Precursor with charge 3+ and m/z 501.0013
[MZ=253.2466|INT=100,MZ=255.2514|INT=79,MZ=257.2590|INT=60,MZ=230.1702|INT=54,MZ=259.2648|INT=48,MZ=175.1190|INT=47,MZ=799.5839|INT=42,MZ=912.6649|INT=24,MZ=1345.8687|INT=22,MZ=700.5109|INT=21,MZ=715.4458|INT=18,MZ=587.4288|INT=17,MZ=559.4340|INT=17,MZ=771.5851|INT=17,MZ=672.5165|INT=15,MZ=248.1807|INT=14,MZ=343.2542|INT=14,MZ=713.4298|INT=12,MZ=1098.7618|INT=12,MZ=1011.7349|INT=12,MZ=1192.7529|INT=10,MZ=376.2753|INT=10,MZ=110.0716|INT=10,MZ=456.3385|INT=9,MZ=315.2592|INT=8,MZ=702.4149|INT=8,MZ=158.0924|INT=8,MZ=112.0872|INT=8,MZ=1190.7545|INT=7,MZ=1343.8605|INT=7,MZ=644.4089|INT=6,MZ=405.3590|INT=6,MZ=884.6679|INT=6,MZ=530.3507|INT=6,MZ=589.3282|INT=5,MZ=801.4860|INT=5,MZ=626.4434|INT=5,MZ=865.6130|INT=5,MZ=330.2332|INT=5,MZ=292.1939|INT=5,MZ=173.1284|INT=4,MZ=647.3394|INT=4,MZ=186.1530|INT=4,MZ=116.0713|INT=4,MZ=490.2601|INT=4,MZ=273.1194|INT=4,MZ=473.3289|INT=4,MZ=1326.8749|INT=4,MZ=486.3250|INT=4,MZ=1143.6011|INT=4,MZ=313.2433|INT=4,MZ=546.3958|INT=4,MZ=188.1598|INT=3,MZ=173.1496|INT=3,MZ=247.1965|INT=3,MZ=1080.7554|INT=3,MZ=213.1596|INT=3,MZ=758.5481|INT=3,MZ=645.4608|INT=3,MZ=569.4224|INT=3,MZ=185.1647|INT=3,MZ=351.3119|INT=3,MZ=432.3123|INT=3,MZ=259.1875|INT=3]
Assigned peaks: 175.1190 = y1 +R; 490.2601 = y4 +SLD; 589.3282 = y5 +V; 702.4149 = y6 +I; 801.4860 = y7 +V; 587.4288 = b1 +[+229.1629]-K[+229.1629]; 700.5109 = b2 +L; 799.5839 = b3 +V; 912.6649 = b4 +I; 1011.7349 = b5 +V; 1098.7618 = b6 +S; 1326.8749 = b8 +LD; 158.0924 = y1-NH3; 273.1194 = y2-NH3; 1080.7554 = b6-H2O; 559.4340 = a1; 672.5165 = a2; 771.5851 = a3; 884.6679 = a4; 112.0872 = imm R-NH3; 230.1702 = cleaved tag
Ranked matches:
1. [+229.1629]-K[+229.1629]LVIVSLDR: 99%
Modifications: a TMT 6/10/11-plex tag on the N-terminus and a TMT 6/10/11-plex tag on K1
Monoisotopic mass: 1499.9805 Da
Mass error: +1.0 ppm
Intensity explained: 38%
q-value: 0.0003
Species: Pisum sativum
Neutral mass: 1499.982 Da

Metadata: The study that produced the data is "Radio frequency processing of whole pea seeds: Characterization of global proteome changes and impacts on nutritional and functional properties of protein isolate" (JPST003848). Sample: Lathyrus oleraceus subsp. oleraceus. Recorded for this sample: material: seed protein isolate. Digested with trypsin. MS used: Q Exactive.